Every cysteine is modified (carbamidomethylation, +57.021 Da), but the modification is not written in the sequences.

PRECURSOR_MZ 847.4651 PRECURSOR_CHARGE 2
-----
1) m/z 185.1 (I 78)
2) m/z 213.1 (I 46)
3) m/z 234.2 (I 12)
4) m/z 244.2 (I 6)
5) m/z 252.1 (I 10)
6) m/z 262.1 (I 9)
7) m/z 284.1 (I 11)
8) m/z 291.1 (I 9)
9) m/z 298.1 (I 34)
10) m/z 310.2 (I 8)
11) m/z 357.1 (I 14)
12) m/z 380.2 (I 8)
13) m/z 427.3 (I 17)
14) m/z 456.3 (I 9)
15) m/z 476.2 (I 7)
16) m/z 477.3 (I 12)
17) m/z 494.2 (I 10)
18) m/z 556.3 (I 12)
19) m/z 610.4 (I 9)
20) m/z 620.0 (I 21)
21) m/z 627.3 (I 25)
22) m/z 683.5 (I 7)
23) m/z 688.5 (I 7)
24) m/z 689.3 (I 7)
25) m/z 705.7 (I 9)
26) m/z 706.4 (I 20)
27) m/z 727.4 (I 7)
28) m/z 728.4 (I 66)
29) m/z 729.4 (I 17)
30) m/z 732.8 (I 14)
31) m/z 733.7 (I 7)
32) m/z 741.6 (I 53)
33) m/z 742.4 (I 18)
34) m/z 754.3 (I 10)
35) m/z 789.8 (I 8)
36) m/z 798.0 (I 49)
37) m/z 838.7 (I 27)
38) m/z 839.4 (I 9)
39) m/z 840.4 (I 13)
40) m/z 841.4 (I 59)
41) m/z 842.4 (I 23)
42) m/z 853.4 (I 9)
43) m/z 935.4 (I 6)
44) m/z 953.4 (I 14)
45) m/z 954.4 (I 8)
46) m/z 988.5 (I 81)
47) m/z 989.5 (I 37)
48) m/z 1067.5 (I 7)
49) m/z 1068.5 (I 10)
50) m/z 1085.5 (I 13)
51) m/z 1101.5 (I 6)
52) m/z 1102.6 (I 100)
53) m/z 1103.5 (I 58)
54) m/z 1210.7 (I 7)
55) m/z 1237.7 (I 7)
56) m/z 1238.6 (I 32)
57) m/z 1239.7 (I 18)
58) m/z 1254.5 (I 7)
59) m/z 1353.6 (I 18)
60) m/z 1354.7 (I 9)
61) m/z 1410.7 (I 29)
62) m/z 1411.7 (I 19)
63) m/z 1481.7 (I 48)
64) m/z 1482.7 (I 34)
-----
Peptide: VLAGDK(+8)NFITAEELR(+10)
ID confidence: 99%
Alternatives: n/a
Formula: C62[13C]12H122N14[15N]6O24; Share of listed intensity explained: 80%; Cleavages seen: 13 of 14; Protein match: Alpha-actinin-4 (ACTN4, O43707); Position in protein: 854-868
Ions assigned:
185.1  y1 or a2
213.1  b2
284.1  b3
298.1  y2
427.3  y3
456.3  b5
556.3  y4
620.0  y10^2
627.3  y5
688.5  b7-H2O
706.4  b7
728.4  y6
729.4  y6+i
741.6  y13^2
798.0  y14^2
838.7  parent-H2O^2
839.4  parent-NH3^2
841.4  y7
842.4  y7+i
853.4  b8
988.5  y8
989.5  y8+i
1067.5  b10
1085.5  y9-NH3
1102.6  y9
1103.5  y9+i
1238.6  y10
1239.7  y10+i
1353.6  y11
1354.7  y11+i
1410.7  y12
1411.7  y12+i
1481.7  y13
1482.7  y13+i

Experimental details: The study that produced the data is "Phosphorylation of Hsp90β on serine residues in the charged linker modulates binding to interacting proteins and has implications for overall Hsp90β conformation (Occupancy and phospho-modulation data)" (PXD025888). The sample was prepared from Homo sapiens. These spectra were measured on Orbitrap Fusion. Fragment m/z values are accurate only to about 0.5.